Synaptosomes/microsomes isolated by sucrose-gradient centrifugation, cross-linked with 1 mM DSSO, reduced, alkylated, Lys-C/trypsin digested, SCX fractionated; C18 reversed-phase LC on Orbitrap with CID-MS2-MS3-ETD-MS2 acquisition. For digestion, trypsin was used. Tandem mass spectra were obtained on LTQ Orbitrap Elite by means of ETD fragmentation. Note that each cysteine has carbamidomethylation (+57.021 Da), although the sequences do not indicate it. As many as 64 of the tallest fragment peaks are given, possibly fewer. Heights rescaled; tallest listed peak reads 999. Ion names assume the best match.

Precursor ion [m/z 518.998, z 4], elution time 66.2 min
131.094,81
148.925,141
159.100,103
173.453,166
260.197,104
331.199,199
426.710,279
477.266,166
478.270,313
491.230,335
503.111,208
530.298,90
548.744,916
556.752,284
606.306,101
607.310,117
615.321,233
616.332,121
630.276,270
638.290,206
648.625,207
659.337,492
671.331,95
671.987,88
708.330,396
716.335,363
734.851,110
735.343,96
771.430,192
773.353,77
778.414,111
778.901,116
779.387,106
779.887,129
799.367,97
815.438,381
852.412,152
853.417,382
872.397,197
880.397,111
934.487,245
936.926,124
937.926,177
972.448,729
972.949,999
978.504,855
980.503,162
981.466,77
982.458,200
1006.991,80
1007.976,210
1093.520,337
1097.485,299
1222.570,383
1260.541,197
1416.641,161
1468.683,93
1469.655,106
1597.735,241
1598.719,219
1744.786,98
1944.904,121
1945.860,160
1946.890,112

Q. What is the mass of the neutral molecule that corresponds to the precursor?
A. By the relation M = (m/z − 1.00728) × 4, M is 2071.963 Da.

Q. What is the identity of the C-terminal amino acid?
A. The residue is lysine (K).

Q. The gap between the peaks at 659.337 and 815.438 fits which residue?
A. The gap comes to 156.101. The residue that fits is arginine (R), residue mass 156.101.

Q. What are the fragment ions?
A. [(131.094, "z1"), (260.197, "z2+H"), (331.199, "c3"), (426.710, "z7²⁺"), (477.266, "z4"), (478.270, "z4+H"), (491.230, "z8²⁺"), (530.298, "c5"), (548.744, "z9²⁺"), (606.306, "z5"), (607.310, "z5+H"), (630.276, "z10²⁺"), (648.625, "c16³⁺"), (659.337, "c6"), (708.330, "z11²⁺"), (734.851, "c12²⁺"), (799.367, "c13²⁺"), (815.438, "c7"), (852.412, "z7"), (853.417, "z7+H"), (872.397, "z14²⁺"), (936.926, "z15²⁺"), (972.448, "c16²⁺"), (972.949, "c16²⁺ iso1"), (978.504, "c8"), (981.466, "z8"), (982.458, "z8+H"), (1093.520, "c9"), (1097.485, "z9+H"), (1222.570, "c10"), (1468.683, "c12"), (1597.735, "c13"), (1744.786, "z14+H")]

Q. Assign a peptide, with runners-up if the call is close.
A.
1) LAEQAERYDEM[+15.9949]VESMKK, secure

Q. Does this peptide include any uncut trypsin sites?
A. 2 found, after R7 and K16.

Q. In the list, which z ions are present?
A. z1, z4, z5, z7, z8, z9, z10, z11, z14 and z15.

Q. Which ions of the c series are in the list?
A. c3, c5, c6, c7, c8, c9, c10, c12, c13 and c16.